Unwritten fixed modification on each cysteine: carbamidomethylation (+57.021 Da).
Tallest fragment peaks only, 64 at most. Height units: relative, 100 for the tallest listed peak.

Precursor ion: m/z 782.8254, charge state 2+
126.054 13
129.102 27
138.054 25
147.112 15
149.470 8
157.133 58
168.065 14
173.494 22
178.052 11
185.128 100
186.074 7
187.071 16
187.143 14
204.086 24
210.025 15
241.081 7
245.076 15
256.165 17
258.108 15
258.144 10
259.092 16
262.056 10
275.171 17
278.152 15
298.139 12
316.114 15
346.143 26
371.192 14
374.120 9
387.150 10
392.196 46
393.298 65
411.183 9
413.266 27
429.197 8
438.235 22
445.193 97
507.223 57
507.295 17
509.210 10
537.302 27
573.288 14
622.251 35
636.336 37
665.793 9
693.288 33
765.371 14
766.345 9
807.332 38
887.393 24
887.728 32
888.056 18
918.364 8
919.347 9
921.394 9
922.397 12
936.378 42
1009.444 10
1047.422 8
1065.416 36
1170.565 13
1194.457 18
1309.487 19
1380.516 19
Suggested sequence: LAADEEENADN(+0.98)NMK
Reliability: highly likely
Competing matches: LAADEEENADNN(+0.98)MK [less likely]
The doubt is over which residue is modified.
Modifications: deamidation on N11; Chemical formula: C61H97N17O29S; Explained intensity: 50%; Measured neutral mass: 1563.636 Da; Order not shown by the fragments: L1-A2
Interpreted peaks under the best match: 129.102 (y1-H2O) | 147.112 (y1) | 157.133 (a2) | 185.128 (b2) | 187.071 (int(AD)) | 241.081 (int(EE-H2O)) | 245.076 (int(DE)) | 256.165 (b3) | 258.108 (int(AAD)) | 259.092 (int(EE)) | 278.152 (y2) | 316.114 (int(ADE)) | 371.192 (b4) | 374.120 (int(DEE)) | 387.150 (int(AADE)) | 392.196 (y3) | 507.223 (y4) | 622.251 (y5) | 693.288 (y6) | 807.332 (y7) | 918.364 (y8-H2O) | 919.347 (y8-NH3) | 936.378 (y8) | 1065.416 (y9) | 1194.457 (y10) | 1309.487 (y11) | 1380.516 (y12)

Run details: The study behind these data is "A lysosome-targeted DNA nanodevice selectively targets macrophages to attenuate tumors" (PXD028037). Sample: Mus musculus. The digesting enzyme was trypsin. Setup: Orbitrap Fusion Lumos, HCD.